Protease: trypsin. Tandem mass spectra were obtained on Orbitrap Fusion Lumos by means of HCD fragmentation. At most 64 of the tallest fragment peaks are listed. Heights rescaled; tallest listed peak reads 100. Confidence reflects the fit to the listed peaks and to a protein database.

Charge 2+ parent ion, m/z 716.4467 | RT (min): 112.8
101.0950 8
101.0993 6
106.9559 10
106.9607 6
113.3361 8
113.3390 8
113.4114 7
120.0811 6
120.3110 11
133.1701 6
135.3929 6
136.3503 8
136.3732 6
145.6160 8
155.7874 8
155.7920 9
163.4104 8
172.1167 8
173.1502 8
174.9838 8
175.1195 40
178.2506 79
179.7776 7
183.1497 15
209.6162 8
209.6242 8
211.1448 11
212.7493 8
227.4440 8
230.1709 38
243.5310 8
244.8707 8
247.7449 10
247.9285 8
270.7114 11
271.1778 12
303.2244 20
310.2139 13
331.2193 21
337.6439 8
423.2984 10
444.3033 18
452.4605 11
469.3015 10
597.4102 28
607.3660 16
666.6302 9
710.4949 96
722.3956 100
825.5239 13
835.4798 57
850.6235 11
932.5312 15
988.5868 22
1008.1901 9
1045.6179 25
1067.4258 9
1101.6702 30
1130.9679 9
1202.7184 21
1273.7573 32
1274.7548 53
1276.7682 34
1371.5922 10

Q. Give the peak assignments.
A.
* 175.1195 = y1
* 597.4102 = y5
* 710.4949 = y6
* 825.5239 = y7
* 988.5868 = y8
* 1101.6702 = y9
* 331.2193 = b1
* 444.3033 = b2
* 607.3660 = b3
* 722.3956 = b4
* 835.4798 = b5
* 932.5312 = b6
* 1045.6179 = b7
* 271.1778 = y2-17
* 303.2244 = a1
* 183.1497 = int(LP-28)
* 211.1448 = int(LP)
* 310.2139 = int(PIV)
* 423.2984 = int(LPIV)
* 230.1709 = whole tag

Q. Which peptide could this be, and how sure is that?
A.
* (tmt)-TLYDLPIVLR: 0.99